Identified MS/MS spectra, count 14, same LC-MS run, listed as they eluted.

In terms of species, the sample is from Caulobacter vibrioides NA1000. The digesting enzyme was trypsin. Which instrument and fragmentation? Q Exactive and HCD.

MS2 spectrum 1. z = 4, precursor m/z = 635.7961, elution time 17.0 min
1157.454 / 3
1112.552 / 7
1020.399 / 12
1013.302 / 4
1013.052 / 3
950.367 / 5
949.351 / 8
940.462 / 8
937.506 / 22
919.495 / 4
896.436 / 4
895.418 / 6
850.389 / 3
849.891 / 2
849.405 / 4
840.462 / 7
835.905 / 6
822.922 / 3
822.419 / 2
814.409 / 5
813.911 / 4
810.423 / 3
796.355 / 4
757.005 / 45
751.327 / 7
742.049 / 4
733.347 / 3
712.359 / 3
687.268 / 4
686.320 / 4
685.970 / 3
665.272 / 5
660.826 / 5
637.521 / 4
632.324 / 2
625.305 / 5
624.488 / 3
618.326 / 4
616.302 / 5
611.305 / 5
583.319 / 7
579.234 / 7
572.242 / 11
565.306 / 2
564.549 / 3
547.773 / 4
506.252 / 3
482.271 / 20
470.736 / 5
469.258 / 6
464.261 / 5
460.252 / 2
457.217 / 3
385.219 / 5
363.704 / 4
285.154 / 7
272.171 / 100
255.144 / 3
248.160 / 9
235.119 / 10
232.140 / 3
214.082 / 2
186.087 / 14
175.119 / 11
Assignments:
175.119 y1
272.171 y2
940.462 b8
470.736 b8(2+)
506.252 b9(2+)
1112.552 b10
625.305 b11(2+)
660.826 b12(2+)
757.005 b20(3+)
255.144 y2-NH3
547.773 b10-H2O(2+)
616.302 b11-H2O(2+)
186.087 internal-AN
457.217 internal-THAF
ID: VDRVFHADATHAFDDDRANDPR
Reliability: 0.90
Mods: none; Precursor mass error: -1.4 ppm; Source protein: Dienelactone hydrolase-related protein (CCNA_00085, A0A0H3C4G2); Stretches of unproven order: V1-D8, F13-D20

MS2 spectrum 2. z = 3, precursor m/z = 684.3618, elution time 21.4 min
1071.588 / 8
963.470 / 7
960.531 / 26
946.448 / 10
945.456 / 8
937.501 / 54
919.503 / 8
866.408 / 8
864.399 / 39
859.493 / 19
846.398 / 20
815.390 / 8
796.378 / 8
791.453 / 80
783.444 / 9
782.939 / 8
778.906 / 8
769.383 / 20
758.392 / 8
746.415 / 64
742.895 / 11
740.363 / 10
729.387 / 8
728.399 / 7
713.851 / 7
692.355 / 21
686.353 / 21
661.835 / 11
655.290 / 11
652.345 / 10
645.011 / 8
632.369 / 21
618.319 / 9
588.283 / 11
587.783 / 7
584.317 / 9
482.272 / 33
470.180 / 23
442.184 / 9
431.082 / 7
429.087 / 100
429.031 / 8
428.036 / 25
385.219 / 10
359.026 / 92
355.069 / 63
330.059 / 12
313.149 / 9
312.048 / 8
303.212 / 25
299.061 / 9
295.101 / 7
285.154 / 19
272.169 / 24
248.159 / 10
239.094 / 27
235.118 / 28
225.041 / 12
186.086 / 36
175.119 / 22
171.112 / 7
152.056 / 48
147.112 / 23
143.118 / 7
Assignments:
147.112 y1
303.212 y2
632.369 y5
746.415 y6
859.493 y7
960.531 y8
791.453 y14(2+)
470.180 b4
864.399 b8
963.470 b9
728.399 y6-H2O
729.387 y6-NH3
1071.588 y9-NH3
782.939 y14-NH3(2+)
846.398 b8-H2O
945.456 b9-H2O
946.448 b9-NH3
587.783 b11-H2O(2+)
588.283 b11-NH3(2+)
866.408 b16-NH3(2+)
442.184 a4
385.219 internal-LDR
783.444 y14-NH3(2+) isotope
ID: MNSHPPLSVQTLNTLDRK
Reliability: 0.99
Mods: none; Precursor mass error: +0.3 ppm; Source protein: 2-oxo-4-hydroxy-4-carboxy-5-ureidoimidazoline decarboxylase (CCNA_02689, A0A0H3CCU1); Stretches of unproven order: M1-H4, P5-S8, T14-D16

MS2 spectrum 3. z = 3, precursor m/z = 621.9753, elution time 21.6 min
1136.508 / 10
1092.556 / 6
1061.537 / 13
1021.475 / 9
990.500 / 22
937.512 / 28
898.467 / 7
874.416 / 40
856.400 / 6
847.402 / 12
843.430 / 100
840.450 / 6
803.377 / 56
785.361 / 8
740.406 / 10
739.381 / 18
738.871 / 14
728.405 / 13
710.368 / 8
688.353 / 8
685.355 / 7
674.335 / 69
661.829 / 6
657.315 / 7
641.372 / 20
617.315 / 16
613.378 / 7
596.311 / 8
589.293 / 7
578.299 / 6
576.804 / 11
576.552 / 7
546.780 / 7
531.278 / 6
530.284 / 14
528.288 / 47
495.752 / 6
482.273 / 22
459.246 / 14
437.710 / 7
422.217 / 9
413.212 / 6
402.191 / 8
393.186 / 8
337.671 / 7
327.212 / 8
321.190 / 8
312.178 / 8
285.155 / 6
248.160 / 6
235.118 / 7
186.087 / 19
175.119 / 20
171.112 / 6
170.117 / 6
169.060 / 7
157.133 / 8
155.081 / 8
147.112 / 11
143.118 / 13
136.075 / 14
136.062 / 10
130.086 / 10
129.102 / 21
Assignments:
175.119 y1
312.178 y2
459.246 y3
530.284 y4
617.315 y5
674.335 y6
337.671 y6(2+)
803.377 y7
402.191 y7(2+)
874.416 y8
437.710 y8(2+)
1021.475 y9
1136.508 y10
327.212 b3
528.288 b5
641.372 b6
321.190 b6(2+)
728.405 b7
843.430 b8
422.217 b8(2+)
990.500 b9
495.752 b9(2+)
1061.537 b10
531.278 b10(2+)
657.315 y6-NH3
785.361 y7-H2O
393.186 y7-H2O(2+)
856.400 y8-H2O
413.212 b8-H2O(2+)
613.378 a6
143.118 internal-AV-CO
171.112 internal-AV
ID: RAVSNLSDFAEGSAFHR
Reliability: 0.99
Mods: none; Precursor mass error: +0.9 ppm; Source protein: 2-oxoglutarate dehydrogenase E1 component (sucA, A0A0H3C4B5); Stretches of unproven order: R1-V3, S4-N5

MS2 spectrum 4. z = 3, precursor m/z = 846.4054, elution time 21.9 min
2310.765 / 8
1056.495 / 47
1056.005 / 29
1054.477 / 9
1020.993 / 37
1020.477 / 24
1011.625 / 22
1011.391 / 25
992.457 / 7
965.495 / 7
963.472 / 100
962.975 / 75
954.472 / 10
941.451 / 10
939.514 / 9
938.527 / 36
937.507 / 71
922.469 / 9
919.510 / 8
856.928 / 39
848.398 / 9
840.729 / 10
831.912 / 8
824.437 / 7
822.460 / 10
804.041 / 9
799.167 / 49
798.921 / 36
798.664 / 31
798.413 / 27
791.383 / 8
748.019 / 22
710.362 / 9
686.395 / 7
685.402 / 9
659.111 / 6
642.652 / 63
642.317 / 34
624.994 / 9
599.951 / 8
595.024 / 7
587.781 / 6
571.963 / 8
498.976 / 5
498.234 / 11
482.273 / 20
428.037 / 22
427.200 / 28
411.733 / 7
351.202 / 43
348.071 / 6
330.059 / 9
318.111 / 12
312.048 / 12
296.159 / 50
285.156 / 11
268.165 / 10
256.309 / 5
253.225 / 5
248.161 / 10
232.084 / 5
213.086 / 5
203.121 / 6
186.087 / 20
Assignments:
685.402 y6
822.460 y7
411.733 y7(2+)
856.928 y15(2+)
962.975 y17(2+)
1020.477 y18(2+)
1056.005 y19(2+)
748.019 y20(3+)
296.159 b3
427.200 b4
498.234 b5
954.472 y17-NH3(2+)
268.165 a3
840.729 p-NH3(3+)
186.087 internal-GGA
318.111 internal-MAD
482.273 internal-VRPE
963.472 y17(2+) isotope
ID: (-17.03)-QAIMADPDWRGGAYAEHGVRPEK
Reliability: 0.90
Mods: cyclisation to pyroglutamate on the N-terminus; Precursor mass error: +1.0 ppm; Source protein: Homoserine O-acetyltransferase (metXA, B8GZZ0); Stretches of unproven order: Q1-I3, P7-D8, W9-E16, G18-K23

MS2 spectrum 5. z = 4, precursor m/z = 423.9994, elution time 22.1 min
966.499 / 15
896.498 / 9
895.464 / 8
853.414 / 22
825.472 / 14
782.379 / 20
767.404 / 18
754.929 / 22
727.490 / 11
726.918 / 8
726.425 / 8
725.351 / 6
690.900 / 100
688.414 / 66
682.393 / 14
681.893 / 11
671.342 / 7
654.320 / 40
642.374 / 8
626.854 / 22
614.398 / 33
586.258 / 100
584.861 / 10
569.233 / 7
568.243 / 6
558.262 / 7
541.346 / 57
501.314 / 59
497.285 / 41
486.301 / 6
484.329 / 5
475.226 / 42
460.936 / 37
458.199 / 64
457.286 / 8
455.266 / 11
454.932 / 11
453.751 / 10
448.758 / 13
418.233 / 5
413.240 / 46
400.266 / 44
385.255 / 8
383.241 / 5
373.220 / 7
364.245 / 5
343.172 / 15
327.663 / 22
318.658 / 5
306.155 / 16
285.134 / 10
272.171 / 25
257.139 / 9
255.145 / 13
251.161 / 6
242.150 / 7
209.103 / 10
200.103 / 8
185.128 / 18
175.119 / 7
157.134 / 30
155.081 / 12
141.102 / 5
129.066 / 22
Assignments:
400.266 y3
501.314 y4
251.161 y4(2+)
614.398 y5
364.245 y6(2+)
584.861 y10(2+)
642.374 y11(2+)
690.900 y12(2+)
460.936 y12(3+)
726.425 y13(2+)
754.929 y14(2+)
185.128 b2
242.150 b3
966.499 b10
383.241 y3-NH3
681.893 y12-H2O(2+)
682.393 y12-NH3(2+)
157.134 a2
200.103 internal-AGA
654.320 internal-PDRLGD
ID: IAGAPDRLGDILTPRK
Reliability: 0.99
Mods: none; Precursor mass error: +0.1 ppm; Source protein: M61 glycyl aminopeptidase (CCNA_03146, A0A0H3CCH2); Stretches of unproven order: I1-A2, R7-D10, P14-K16
Apparently also in the isolation window: RADDQLPAHFGVLPR, 4+, precursor 423.73. Ions: y1 175.119, y2 272.171, b3 343.172, y3 385.255, b4 458.199, y5 541.346, b5 586.258, y6 688.414, y7 825.472

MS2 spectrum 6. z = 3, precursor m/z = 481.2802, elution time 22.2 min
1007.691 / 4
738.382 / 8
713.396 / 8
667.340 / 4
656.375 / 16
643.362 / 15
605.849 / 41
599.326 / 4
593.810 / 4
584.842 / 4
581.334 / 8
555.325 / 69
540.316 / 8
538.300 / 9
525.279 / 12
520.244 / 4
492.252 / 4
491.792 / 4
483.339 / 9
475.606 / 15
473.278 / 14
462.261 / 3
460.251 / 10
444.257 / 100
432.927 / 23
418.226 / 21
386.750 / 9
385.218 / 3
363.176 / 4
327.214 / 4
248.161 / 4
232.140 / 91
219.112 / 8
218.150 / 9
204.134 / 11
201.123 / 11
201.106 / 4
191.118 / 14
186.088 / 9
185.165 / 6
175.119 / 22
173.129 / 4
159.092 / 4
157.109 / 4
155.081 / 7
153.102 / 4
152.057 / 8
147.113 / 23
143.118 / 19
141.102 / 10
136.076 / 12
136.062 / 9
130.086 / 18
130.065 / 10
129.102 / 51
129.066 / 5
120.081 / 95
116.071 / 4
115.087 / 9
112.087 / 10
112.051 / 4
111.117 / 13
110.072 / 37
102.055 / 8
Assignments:
175.119 y1
232.140 y2
460.251 y4
444.257 y8(2+)
643.362 y12(2+)
327.214 b3
555.325 b5
656.375 b6
713.396 b7
491.792 b9(2+)
605.849 b11(2+)
157.109 y1-H2O
599.326 y5-NH3
385.218 y7-NH3(2+)
538.300 b5-NH3
475.606 p-NH3(3+)
112.087 imm. R-NH3
ID: RGILDTGLRIDGR
Reliability: 0.99
Mods: none; Precursor mass error: +1.8 ppm; Source protein: Polyribonucleotide nucleotidyltransferase (pnp, B8GWZ0); Stretches of unproven order: G2-I3, L4-D5, L8-R9, I10-D11

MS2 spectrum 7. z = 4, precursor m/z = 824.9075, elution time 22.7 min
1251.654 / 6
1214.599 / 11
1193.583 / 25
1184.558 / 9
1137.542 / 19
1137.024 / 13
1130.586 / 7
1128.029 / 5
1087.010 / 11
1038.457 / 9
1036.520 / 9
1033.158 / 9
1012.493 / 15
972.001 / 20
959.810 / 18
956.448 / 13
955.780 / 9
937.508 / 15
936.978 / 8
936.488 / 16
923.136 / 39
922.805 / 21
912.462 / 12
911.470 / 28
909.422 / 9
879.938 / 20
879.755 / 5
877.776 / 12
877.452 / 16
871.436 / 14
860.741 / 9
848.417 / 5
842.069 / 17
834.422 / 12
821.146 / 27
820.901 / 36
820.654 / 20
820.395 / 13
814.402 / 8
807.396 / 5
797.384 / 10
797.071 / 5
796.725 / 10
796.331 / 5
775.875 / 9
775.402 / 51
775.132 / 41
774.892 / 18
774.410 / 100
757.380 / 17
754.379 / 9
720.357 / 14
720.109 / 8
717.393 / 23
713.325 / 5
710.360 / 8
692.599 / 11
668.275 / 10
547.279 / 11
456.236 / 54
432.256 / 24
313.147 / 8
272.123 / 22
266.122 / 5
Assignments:
432.256 y4
547.279 y5
717.393 y7
774.410 y8
911.470 y9
456.236 y9(2+)
879.938 y16(2+)
936.488 y17(2+)
972.001 y18(2+)
796.725 y22(3+)
834.422 y23(3+)
922.805 y25(3+)
272.123 b3
668.275 b6
796.331 b7
909.422 b8
1038.457 b9
713.325 b13(2+)
1137.024 b20(2+)
1193.583 b21(2+)
860.741 b23(3+)
879.755 b24(3+)
955.780 b26(3+)
757.380 y8-NH3
871.436 y16-NH3(2+)
1128.029 b20-H2O(2+)
1184.558 b21-H2O(2+)
820.395 p-H2O(4+)
820.654 p-NH3(4+)
266.122 internal-QH
820.901 p-NH3(4+) isotope
821.146 p-NH3(4+) 2nd isotope
923.136 y25(3+) isotope
ID: AEAMQHQIESTQAIGQRYETIHGGLDSIGR
Reliability: 0.99
Mods: none; Precursor mass error: +0.2 ppm; Source protein: Intermediate filament-like cell shape determinant creS (creS, A0A0H3CD98); Stretches of unproven order: A1-A3, M4-Q5, S10-Q12, G15-T20, S27-R30

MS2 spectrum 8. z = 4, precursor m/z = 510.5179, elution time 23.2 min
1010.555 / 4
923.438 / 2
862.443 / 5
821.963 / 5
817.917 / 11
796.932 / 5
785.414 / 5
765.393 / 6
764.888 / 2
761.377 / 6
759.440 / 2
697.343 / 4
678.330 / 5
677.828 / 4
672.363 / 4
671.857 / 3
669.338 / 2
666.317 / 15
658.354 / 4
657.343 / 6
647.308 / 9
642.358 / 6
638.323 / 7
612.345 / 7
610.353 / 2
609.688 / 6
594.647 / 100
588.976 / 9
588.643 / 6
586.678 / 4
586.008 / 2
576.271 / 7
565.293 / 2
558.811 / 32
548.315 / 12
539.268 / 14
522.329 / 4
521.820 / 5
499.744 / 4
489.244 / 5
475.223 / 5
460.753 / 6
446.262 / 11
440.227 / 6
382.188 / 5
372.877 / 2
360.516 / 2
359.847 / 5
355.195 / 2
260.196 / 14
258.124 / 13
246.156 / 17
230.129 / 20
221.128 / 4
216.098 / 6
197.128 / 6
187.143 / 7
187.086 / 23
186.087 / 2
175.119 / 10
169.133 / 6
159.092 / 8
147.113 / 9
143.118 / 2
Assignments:
175.119 y1
460.753 y7(2+)
558.811 y9(2+)
372.877 y9(3+)
671.857 y11(2+)
764.888 y13(2+)
594.647 y15(3+)
258.124 b2
697.343 b6
923.438 b8
230.129 a2
440.227 internal-PRGE
666.317 internal-PRGEPE
159.092 imm. W
672.363 y11(2+) isotope
ID: AWPRGEPEPVIFEEARR
Reliability: 0.90
Mods: none; Precursor mass error: +2.0 ppm; Source protein: Anhydro-N-acetylmuramic acid kinase (anmK, Q9A757); Stretches of unproven order: A1-W2, P3-R4, G5-E6, P7-E8, P9-V10, I11-R16

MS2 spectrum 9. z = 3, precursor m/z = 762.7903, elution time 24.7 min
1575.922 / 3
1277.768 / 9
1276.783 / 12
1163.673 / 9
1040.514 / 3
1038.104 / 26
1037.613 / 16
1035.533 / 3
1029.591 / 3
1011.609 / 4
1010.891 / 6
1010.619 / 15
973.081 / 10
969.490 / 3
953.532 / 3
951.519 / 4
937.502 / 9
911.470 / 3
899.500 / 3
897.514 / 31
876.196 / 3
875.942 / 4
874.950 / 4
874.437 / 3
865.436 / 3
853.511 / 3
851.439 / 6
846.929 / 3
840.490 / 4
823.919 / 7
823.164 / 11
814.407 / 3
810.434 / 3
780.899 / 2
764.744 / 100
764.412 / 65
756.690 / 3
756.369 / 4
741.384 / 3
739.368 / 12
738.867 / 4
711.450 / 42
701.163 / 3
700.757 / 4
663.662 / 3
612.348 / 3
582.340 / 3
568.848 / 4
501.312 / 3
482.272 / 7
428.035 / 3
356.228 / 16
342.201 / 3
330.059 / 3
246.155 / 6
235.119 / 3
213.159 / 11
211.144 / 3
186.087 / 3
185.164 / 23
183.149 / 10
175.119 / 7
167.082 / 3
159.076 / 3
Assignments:
501.312 y4
711.450 y6
356.228 y6(2+)
840.490 y7
897.514 y8
973.081 y18(2+)
1037.613 y19(2+)
213.159 b2
342.201 b3
953.532 b9
1163.673 b11
582.340 b11(2+)
1575.922 b15
185.164 a2
482.272 internal-RDPI
ID: IVEGAIVRDPILIGEPITPRK
Reliability: 0.90
Mods: none; Precursor mass error: +0.9 ppm; Source protein: Pilus assembly protein CpaB (cpaB, A0A0H3CC71); Stretches of unproven order: I1-V2, G4-D9, P10-I11, P16-I17, T18-K21

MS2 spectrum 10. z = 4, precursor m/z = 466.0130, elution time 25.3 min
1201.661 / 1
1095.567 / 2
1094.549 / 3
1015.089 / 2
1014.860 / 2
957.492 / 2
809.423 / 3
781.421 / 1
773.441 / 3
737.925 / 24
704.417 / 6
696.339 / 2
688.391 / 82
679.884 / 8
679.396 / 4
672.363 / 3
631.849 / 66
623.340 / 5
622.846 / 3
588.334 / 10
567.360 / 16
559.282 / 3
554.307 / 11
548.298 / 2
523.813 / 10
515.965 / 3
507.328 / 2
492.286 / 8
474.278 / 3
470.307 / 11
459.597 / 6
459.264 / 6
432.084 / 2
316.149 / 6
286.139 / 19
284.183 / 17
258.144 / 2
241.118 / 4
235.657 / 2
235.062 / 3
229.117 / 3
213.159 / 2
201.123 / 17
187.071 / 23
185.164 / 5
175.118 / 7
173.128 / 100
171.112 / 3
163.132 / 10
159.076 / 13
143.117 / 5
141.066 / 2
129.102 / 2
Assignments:
175.118 y1
470.307 y4
235.657 y4(2+)
567.360 y5
284.183 y5(2+)
704.417 y6
474.278 y8(2+)
523.813 y9(2+)
588.334 y10(2+)
631.849 y11(2+)
688.391 y12(2+)
459.264 y12(3+)
737.925 y13(2+)
492.286 y13(3+)
773.441 y14(2+)
515.965 y14(3+)
554.307 y15(3+)
201.123 b2
316.149 b3
622.846 y11-H2O(2+)
623.340 y11-NH3(2+)
679.884 y12-NH3(2+)
173.128 a2
143.117 internal-AV-CO
159.076 internal-DA-CO
171.112 internal-AV
185.164 internal-VL-CO
187.071 internal-DA
213.159 internal-VL
229.117 internal-LD
286.139 internal-DAV
459.597 y12(3+) isotope
ID: SLDAVLSEVSRHPPVVR
Reliability: 0.99
Mods: none; Precursor mass error: +0.6 ppm; Source protein: Superoxide dismutase (CCNA_01855, A0A0H3C8Y7); Stretches of unproven order: S1-L2, S10-R11, P14-V16

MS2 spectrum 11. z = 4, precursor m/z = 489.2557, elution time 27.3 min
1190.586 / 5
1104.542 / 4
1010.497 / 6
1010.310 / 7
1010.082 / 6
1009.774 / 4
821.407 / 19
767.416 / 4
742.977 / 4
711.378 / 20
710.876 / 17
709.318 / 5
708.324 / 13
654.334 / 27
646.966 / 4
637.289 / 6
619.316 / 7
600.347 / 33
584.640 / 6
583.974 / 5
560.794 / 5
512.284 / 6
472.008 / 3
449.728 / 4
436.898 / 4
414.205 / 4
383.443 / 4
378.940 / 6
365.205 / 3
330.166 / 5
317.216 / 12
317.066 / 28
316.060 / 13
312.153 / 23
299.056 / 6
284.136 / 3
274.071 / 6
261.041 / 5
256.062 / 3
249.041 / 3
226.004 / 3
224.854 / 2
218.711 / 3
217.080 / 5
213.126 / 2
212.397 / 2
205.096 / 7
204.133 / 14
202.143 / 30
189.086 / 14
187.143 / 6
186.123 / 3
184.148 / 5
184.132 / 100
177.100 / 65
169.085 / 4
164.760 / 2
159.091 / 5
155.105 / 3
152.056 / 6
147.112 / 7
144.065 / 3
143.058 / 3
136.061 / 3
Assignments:
147.112 y1
204.133 y2
317.216 y3
600.347 y5
654.334 y11(2+)
710.876 y12(2+)
767.416 y13(2+)
583.974 y15(3+)
205.096 b2
186.123 y2-H2O
177.100 a2
312.153 internal-DTL-H2O
330.166 internal-DTL
365.205 internal-AHR
159.091 imm. W
711.378 y12(2+) isotope
ID: GFDTLLAHRPMDPWLGK
Reliability: 0.99
Mods: none; Precursor mass error: +0.3 ppm; Source protein: Dihydroorotase (CCNA_02526, A0A0H3CAV9); Stretches of unproven order: G1-F2, D3-T4, A7-D12, P13-W14

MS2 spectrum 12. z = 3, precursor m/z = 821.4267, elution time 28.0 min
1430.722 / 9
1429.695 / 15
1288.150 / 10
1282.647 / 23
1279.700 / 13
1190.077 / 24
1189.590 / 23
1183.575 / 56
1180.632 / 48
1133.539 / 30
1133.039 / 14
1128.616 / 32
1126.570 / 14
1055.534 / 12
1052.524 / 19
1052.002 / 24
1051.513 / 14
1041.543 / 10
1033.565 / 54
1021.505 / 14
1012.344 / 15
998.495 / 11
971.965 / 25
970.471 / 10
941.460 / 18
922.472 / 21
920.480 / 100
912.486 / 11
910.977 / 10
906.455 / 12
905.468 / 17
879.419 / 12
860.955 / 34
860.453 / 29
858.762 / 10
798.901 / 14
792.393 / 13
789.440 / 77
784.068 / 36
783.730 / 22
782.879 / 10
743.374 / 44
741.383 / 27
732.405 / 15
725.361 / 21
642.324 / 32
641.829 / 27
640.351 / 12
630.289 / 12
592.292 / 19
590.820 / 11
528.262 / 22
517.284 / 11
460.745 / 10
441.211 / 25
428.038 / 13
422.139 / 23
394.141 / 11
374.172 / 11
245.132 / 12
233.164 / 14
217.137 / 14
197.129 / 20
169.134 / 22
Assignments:
789.440 y7
920.480 y8
460.745 y8(2+)
1033.565 y9
517.284 y9(2+)
1180.632 y10
590.820 y10(2+)
1279.700 y11
640.351 y11(2+)
860.453 y16(2+)
910.977 y17(2+)
1126.570 y22(2+)
783.730 y23(3+)
642.324 b7
743.374 b8
998.495 b11
1183.575 b13
1282.647 b14
725.361 b8-H2O
217.137 internal-IM-CO
245.132 internal-IM
441.211 internal-PTGGQ
784.068 y23(3+) isotope
860.955 y16(2+) isotope
ID: LPGGGPYTPTGGQVFIMGNAMLRK
Reliability: 0.95
Mods: none; Precursor mass error: -1.1 ppm; Source protein: Multifunctional fatty acid oxidation complex subunit alpha FadJ (CCNA_00074, A0A0H3C4F3); Stretches of unproven order: G3-Y7, P9-G11, G12-Q13, G18-K24

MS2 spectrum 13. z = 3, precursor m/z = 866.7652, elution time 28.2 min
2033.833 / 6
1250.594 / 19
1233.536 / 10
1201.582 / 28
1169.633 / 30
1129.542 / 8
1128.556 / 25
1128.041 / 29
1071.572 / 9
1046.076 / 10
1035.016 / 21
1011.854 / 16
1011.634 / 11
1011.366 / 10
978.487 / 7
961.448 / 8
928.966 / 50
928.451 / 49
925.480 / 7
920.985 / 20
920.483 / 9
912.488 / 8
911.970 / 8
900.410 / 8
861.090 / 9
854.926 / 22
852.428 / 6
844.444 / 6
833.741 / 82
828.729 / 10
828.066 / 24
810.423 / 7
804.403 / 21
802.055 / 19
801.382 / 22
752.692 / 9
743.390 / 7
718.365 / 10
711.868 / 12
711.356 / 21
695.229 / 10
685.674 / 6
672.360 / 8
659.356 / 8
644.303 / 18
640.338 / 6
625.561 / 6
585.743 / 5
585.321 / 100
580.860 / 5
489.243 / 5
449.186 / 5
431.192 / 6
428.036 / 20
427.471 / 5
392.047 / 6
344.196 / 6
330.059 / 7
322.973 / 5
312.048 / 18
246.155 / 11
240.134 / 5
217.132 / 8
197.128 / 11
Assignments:
1169.633 y12
585.321 y12(2+)
804.403 y15(2+)
854.926 y16(2+)
1035.016 y19(2+)
1128.041 y21(2+)
1201.582 y22(2+)
833.741 y23(3+)
197.128 b2
344.196 b3
644.303 b6
861.090 p-NH3(3+)
240.134 internal-PAA
431.192 internal-PFGE
ID: VPFGENVFTWHDPAALVGGGESRR
Reliability: 0.90
Mods: none; Precursor mass error: -1.4 ppm; Source protein: Ribonuclease E (rne, A0A0H3CAR6); Stretches of unproven order: G4-E5, V7-F8, W10-D12, P13-R24

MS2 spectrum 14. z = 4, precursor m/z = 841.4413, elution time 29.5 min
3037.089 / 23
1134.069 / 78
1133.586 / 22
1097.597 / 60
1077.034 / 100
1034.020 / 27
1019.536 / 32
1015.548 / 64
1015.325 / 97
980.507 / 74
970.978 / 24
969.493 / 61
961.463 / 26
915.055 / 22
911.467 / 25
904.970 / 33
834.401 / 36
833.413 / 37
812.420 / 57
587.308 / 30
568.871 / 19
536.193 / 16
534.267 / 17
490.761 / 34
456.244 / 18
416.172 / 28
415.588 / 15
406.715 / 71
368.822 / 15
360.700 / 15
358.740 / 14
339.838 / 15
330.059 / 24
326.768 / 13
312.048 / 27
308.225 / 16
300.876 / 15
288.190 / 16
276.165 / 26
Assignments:
534.267 y4
833.413 y7
904.970 y15(2+)
969.493 y16(2+)
1077.034 y18(2+)
1133.586 y19(2+)
587.308 b5
812.420 b8
406.715 b8(2+)
456.244 b9(2+)
1097.597 b11
980.507 b10-H2O
490.761 b10-H2O(2+)
ID: RLSETPGAVSVISQESYINRQTLALDDMLR
Reliability: 0.90
Mods: none; Precursor mass error: +1.8 ppm; Source protein: TonB dependent receptor (CCNA_03615, A0A0H3CDK2); Stretches of unproven order: R1-T5, P6-A8, S10-V11, S13-Q14, S16-L23, A24-D26, D27-R30